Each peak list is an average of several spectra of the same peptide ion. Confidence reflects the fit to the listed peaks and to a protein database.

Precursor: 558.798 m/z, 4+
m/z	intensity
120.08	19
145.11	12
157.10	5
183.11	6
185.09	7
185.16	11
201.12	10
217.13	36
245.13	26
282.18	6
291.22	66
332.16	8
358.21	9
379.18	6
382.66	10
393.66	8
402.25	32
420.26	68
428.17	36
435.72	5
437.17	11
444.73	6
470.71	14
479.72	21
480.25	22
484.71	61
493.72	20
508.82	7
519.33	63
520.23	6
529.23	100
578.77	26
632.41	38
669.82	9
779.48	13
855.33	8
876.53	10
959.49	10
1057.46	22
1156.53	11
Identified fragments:
  291.22 y1
  420.26 y2
  519.33 y3
  632.41 y4
  779.48 y5
  876.53 y6
  393.66 b5(2+)
  437.17 b6(2+)
  493.72 b7(2+)
  1057.46 b8
  529.23 b8(2+)
  1156.53 b9
  578.77 b9(2+)
  402.25 y2-18
  855.33 b6-18
  428.17 b6-18(2+)
  444.73 b7-98(2+)
  484.71 b7-18(2+)
  959.49 b8-98
  480.25 b8-98(2+)
  520.23 b8-18(2+)
  669.82 b11-18(2+)
  157.10 internal-SP-28
  183.11 internal-SL-18
  185.09 internal-SP
  201.12 internal-SL
  217.13 internal-PF-28
  245.13 internal-PF
  332.16 internal-SPF
  358.21 internal-PFL
  120.08 imm. F
  145.11 whole tag
Match: [+144.1021]-RASS[+79.9663]C[+57.0215]SLAVISPFLVEK[+144.1021] (50%) / [+144.1021]-RAS[+79.9663]SC[+57.0215]SLAVISPFLVEK[+144.1021] (40%) / [+144.1021]-RASSC[+57.0215]S[+79.9663]LAVISPFLVEK[+144.1021] (5%)

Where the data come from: The biological material was derived from Mus musculus. Peptides were fragmented with HCD.